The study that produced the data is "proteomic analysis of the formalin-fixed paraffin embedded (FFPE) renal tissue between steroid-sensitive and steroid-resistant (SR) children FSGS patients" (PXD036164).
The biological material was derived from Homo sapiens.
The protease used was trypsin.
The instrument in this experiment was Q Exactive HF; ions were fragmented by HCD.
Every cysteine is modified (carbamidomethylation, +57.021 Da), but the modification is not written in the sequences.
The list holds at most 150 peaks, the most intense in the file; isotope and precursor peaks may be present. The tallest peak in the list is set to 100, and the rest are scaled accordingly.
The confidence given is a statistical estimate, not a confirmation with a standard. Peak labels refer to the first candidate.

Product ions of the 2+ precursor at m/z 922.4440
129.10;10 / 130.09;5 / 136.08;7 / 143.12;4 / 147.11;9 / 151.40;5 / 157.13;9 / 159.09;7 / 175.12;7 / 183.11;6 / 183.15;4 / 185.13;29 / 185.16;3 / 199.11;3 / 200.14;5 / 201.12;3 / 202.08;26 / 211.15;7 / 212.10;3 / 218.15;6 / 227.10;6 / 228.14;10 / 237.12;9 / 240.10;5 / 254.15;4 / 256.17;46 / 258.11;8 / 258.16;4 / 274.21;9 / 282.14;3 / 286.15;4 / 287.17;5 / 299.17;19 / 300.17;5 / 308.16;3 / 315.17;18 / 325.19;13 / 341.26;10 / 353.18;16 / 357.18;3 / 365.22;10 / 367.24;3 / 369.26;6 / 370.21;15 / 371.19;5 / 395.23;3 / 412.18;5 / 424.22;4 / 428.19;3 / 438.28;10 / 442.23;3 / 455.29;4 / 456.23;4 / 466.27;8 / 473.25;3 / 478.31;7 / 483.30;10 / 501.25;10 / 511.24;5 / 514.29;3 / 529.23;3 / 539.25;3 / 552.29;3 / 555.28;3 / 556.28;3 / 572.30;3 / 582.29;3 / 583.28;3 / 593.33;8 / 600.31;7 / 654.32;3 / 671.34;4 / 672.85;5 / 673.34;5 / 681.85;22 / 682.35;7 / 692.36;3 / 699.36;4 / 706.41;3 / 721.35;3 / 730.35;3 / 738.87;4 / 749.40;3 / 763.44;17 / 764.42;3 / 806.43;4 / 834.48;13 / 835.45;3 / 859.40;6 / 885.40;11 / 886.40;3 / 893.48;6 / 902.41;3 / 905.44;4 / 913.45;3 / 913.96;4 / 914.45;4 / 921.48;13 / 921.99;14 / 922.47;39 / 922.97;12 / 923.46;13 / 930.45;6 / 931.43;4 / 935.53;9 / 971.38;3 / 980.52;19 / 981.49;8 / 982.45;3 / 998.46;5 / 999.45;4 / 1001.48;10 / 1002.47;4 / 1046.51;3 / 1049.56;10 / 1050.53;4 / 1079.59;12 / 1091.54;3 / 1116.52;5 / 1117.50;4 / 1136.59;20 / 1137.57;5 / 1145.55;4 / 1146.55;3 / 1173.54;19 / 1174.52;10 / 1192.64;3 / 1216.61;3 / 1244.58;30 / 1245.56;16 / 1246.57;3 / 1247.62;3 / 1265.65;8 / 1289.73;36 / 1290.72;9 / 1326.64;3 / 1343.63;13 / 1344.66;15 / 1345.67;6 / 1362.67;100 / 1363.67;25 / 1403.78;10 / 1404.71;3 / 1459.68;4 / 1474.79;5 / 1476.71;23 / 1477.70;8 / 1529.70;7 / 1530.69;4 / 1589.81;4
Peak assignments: no ion series assigned
Top candidate: unassigned